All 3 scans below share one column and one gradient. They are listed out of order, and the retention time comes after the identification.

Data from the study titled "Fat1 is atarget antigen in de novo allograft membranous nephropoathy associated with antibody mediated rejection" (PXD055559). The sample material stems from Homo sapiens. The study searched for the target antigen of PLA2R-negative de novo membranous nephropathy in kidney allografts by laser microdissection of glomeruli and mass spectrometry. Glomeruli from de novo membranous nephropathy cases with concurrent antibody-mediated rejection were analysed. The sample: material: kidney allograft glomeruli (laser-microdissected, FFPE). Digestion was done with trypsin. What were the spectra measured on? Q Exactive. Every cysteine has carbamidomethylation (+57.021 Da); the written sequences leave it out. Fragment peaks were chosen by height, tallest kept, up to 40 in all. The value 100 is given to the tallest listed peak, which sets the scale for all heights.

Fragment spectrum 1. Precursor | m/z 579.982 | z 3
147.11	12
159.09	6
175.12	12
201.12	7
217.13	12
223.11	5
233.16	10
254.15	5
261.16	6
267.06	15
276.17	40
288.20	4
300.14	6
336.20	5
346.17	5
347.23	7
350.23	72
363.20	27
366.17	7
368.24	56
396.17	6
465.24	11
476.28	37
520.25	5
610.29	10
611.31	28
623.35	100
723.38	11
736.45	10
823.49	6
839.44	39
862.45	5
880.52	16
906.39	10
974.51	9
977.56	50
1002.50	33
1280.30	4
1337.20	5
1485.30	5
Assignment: VVHEFIGGYIFLSTR, almost certain
Peak labels:
175.12: y1
276.17: y2
363.20: y3
476.28: y4
623.35: y5
736.45: y6
336.20: b3
465.24: b4
839.44: b8
1002.50: b9
346.17: y3-NH3
974.51: a9
201.12: LS internal
233.16: FI-CO internal
261.16: FI internal
RT (min): 71.4

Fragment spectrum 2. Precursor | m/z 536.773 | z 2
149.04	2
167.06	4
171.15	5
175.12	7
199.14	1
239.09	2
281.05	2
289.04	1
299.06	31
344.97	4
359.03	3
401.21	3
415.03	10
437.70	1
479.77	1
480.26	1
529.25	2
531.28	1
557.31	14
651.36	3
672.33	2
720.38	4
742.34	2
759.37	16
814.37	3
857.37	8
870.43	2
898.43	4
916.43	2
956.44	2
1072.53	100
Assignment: VVDSDRPER, almost certain
Peak labels:
175.12: y1
401.21: y3
557.31: y4
759.37: y6
437.70: y7 2+
199.14: b2
672.33: b6
898.43: b8
742.34: y6-NH3
857.37: y7-NH3
956.44: y8-NH3
171.15: a2
870.43: a8
1072.53: precursor
RT (min): 12.2

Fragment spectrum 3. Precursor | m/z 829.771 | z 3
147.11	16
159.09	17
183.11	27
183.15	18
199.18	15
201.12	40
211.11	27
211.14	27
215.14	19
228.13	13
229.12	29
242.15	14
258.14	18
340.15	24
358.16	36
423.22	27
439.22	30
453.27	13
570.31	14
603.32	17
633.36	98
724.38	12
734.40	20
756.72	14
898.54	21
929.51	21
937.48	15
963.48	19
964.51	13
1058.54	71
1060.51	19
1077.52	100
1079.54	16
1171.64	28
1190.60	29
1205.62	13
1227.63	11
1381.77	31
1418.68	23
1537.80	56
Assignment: EVEVLATITLNNLNDNTPLFEK, almost certain
Peak labels:
147.11: y1
423.22: y3
633.36: y5
734.40: y6
963.48: y8
1077.52: y9
1190.60: y10
1418.68: y12
229.12: b2
358.16: b3
570.31: b5
258.14: y2-H2O
211.11: b2-H2O
340.15: b3-H2O
439.22: b4-H2O
724.38: b7-H2O
201.12: a2
183.15: PL-CO internal
211.14: PL internal
215.14: TI internal
228.13: LN internal
RT (min): 83.9